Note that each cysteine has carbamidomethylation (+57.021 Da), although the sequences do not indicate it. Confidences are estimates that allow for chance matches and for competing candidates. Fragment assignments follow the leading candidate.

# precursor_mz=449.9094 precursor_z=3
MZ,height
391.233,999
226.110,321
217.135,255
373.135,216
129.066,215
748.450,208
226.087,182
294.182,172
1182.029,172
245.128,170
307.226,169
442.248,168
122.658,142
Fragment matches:
y2 294.18
y3 391.23
y6 748.45
b2 129.07
b4 373.14
int. PF-CO 217.14
int. PF 245.13
Likeliest peptide: AGEDVQIMIPFK - highly likely
Mods: none
Precursor mass error: +11.8 ppm
Intensity explained: 66%
Bond coverage: 5 of 11
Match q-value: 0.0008
Observed mass: 1346.706 Da
Order taken from the database: A1-G2, E3-D4, V5-Q6, I7-I9, F11-K12

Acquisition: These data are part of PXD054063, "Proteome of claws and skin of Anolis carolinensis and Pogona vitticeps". Species listed for the study: Anolis carolinensis and Pogona vitticeps. Experimental condition: material: back skin. Protein digestion was performed with trypsin. Acquisition: HCD on Orbitrap Exploris 480.